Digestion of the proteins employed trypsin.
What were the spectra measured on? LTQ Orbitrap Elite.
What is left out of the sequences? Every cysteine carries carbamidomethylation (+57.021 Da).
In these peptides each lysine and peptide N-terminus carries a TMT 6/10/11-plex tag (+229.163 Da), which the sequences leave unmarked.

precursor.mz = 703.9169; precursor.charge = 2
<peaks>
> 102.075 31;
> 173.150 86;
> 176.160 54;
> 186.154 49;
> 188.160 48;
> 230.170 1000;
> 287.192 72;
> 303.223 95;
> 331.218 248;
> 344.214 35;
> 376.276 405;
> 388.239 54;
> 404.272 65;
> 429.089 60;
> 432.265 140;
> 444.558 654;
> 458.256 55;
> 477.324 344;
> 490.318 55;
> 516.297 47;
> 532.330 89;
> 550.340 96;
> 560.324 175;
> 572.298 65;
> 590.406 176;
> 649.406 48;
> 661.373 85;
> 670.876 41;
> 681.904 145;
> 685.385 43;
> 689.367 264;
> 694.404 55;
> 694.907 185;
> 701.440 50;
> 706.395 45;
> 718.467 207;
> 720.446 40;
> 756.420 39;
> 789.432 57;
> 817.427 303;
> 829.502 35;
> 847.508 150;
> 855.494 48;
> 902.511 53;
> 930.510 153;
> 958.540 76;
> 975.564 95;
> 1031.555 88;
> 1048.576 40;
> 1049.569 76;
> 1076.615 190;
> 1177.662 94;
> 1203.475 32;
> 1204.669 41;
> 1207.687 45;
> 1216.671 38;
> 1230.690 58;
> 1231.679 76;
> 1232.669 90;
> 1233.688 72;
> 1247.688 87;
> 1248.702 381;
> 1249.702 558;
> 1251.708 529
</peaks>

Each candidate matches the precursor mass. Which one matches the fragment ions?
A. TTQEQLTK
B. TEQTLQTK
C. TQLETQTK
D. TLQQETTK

Answer: A (TTQEQLTK).

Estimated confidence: 99%
Identified fragments:
intact tag 230.170
a1 303.223
b1 331.218
y1 376.276
a2 404.272
b2 432.265
y2 477.324
a3 532.330
b3 560.324
y3 590.406
a4 661.373
b4 689.367
prec-H2O++ 694.907
y4-NH3 701.440
y4 718.467
a5 789.432
b5 817.427
y5-H2O 829.502
y5 847.508
a6 902.511
b6 930.510
y6-NH3 958.540
y6 975.564
b7 1031.555
y7 1076.615